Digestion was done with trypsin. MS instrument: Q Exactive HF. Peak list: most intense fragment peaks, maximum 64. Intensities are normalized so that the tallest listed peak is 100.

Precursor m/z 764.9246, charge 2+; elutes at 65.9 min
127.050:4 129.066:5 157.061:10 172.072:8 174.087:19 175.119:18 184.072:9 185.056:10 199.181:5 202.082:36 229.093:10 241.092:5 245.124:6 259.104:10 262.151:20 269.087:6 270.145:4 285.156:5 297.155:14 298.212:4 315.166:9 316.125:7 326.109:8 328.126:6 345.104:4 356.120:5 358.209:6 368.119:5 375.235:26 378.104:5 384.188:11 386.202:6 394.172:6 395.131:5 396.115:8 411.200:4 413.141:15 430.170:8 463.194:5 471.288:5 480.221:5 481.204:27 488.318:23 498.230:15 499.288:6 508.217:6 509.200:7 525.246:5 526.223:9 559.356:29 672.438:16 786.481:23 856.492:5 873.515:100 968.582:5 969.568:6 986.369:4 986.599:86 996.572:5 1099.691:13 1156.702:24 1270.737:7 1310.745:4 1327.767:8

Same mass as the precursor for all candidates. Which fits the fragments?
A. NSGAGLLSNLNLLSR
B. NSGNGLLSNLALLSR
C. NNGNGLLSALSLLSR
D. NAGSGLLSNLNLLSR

B - NSGNGLLSNLALLSR. Series b and y, matched ions: 8 for A, 16 for B, 5 for C and 4 for D.

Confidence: 0.99
Matched peaks: 172.072 [internal GN], 174.087 [a2], 175.119 [y1], 184.072 [b2-H2O], 185.056 [b2-NH3], 202.082 [b2], 229.093 [internal GNG], 241.092 [b3-H2O], 245.124 [y2-NH3], 259.104 [b3], 262.151 [y2], 285.156 [internal NGL], 297.155 [internal LSN-H2O], 298.212 [internal LAL], 315.166 [internal LSN], 316.125 [internal SGNG], 356.120 [b4-NH3], 358.209 [y3-NH3], 375.235 [y3], 386.202 [internal SNLA], 413.141 [b5-NH3], 430.170 [b5], 471.288 [y4-NH3], 488.318 [y4], 525.246 [b6-H2O], 526.223 [b6-NH3], 559.356 [y5], 672.438 [y6], 786.481 [y7], 856.492 [y8-NH3], 873.515 [y8], 968.582 [y9-H2O], 969.568 [y9-NH3], 986.599 [y9], 1099.691 [y10], 1156.702 [y11], 1270.737 [y12], 1310.745 [y13-NH3], 1327.767 [y13]